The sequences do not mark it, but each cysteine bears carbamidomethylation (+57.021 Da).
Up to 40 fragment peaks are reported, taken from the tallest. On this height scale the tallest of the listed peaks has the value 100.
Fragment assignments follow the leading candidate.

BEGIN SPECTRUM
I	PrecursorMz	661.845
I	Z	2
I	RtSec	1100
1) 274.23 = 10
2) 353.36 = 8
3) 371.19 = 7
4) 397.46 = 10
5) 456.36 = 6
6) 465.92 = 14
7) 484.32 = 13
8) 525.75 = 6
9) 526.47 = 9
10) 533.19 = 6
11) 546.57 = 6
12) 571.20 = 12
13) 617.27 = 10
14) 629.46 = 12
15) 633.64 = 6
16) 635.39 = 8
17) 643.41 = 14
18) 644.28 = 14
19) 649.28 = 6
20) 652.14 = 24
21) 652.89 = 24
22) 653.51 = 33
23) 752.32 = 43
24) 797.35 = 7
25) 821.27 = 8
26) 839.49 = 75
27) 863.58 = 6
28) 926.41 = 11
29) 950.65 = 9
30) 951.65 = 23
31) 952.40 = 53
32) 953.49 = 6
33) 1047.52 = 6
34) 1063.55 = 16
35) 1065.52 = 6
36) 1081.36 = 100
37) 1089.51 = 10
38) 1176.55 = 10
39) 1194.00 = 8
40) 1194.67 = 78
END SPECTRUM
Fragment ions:
| m/z | ion |
|---|---|
| 397.46 | y3 |
| 526.47 | y4 |
| 752.32 | y6 |
| 839.49 | y7 |
| 952.40 | y8 |
| 1081.36 | y9 |
| 1194.67 | y10 |
| 371.19 | b3 |
| 484.32 | b4 |
| 571.20 | b5 |
| 797.35 | b7 |
| 926.41 | b8 |
| 1089.51 | b9 |
| 1176.55 | b10 |
| 821.27 | y7-H2O |
| 1063.55 | y9-H2O |
| 353.36 | b3-H2O |
| 456.36 | a4 |
| 652.89 | parent-H2O(2+) |
| 953.49 | y8 iso1 |
Leading candidate: KIEISPEEYSK, 99%
Chemical formula: C59H95N13O21 | Monoisotopic mass: 1321.6765 Da | Backbone bonds with an ion: 9 of 10 | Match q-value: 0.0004 | Source protein: Trigger factor (tig, A0A5D0WVK8) | Position in protein: 23-33 | Protein's organism: Acetobacterium wieringae

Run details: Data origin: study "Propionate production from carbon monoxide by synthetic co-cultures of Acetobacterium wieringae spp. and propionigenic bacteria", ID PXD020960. Organisms in this study: Acetobacterium wieringae and Anaerotignum neopropionicum DSM 3847. Conditions of this sample: strain: Acetobacterium wieringae strain JM + Anaerotignum neopropionicum DSM 3847; material: cell pellet; treatment: carbon monoxide with 20 mM acetate; medium: basal medium with 1 mM formate, 0.1 g/L yeast extract, 20 mM acetate, CO/N2/CO2 (50:30:20) headspace; time: day 4; extract: SDS lysate, in-gel trypsin digest; fraction: gel slice 2. Digestion protease: trypsin. Tandem mass spectra were obtained on LTQ Orbitrap by means of CID fragmentation. Fragment m/z values are accurate only to about 0.5.